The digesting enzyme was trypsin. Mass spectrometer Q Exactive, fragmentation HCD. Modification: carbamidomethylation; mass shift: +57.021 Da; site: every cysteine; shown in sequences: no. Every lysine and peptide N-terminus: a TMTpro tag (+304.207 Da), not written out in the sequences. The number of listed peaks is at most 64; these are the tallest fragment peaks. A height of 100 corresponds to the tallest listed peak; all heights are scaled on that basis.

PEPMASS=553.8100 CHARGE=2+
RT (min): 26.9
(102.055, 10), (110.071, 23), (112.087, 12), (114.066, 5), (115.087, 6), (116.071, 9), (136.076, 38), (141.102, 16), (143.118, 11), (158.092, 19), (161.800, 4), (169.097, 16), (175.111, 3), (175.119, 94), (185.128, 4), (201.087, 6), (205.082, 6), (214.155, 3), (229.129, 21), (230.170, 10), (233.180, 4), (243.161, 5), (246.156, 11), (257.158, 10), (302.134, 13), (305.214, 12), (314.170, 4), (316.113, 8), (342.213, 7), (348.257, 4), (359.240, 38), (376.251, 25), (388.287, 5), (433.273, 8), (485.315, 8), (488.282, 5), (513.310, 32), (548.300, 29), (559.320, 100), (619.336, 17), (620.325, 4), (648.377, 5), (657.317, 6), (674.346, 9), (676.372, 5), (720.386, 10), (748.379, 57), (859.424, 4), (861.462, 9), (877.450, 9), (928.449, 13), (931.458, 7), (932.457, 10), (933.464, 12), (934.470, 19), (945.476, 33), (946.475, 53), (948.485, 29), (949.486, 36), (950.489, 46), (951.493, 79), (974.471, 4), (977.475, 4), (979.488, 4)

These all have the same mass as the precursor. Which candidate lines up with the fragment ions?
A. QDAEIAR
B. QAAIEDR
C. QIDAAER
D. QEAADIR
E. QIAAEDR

(A)

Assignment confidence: 99%
Fragment ions:
- y5, 559.32
- y1, 175.12
- b4, 748.38
- y3, 359.24
- b2, 548.30
- y2-NH3, 229.13
- y1-NH3, 158.09
- b3, 619.34
- imm. R-NH3, 112.09
- intact tag, 305.21
- y2, 246.16
- a4, 720.39
- imm. E, 102.06
- b5, 861.46
- y6, 674.35
- internal DAE, 316.11
- b1, 433.27
- y3-NH3, 342.21
- y6-NH3, 657.32
- y4, 488.28
- internal AEI, 314.17